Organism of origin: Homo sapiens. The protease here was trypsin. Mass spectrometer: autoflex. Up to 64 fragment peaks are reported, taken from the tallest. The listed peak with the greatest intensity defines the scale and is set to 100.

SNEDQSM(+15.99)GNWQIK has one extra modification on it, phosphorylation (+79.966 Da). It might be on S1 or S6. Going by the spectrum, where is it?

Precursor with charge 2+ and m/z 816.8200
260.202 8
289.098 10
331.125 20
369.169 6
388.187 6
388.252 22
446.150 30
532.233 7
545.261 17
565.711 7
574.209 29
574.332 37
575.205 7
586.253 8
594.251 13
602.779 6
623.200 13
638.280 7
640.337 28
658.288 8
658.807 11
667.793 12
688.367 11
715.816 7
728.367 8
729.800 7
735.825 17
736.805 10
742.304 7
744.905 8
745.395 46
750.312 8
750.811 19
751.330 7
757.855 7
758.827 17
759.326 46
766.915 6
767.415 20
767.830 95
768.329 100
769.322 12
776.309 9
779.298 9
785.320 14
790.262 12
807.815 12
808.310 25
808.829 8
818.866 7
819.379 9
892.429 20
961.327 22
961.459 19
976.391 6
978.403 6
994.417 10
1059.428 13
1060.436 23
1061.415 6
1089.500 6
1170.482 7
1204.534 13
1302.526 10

The modification is placed on S6, which gives SNEDQS(+79.97)M(+15.99)GNWQIK. The fragment evidence, b3 at 331.125, b4 at 446.150 and b5 at 574.209, agrees with S6 but not with S1.

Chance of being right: 0.99
Interpreted peaks: y2 260.202 | b3 331.125 | y3 388.252 | b4 446.150 | y9-H3PO4++ 545.261 | b5 574.209 | y4 574.332 | y9++ 594.251 | y10-H3PO4++ 602.779 | y5 688.367 | y6-NH3 728.367 | y6 745.395 | precursor-H3PO4++ 767.830 | precursor-H3PO4++ isotope 768.329 | b7-H3PO4 790.262 | precursor-H2O++ 807.815 | precursor-NH3++ 808.310 | y7 892.429 | b9-H3PO4 961.327 | y8-H3PO4 961.459 | y8 1059.428 | y9-H3PO4 1089.500 | y9-NH3 1170.482 | y10-H3PO4 1204.534 | y10 1302.526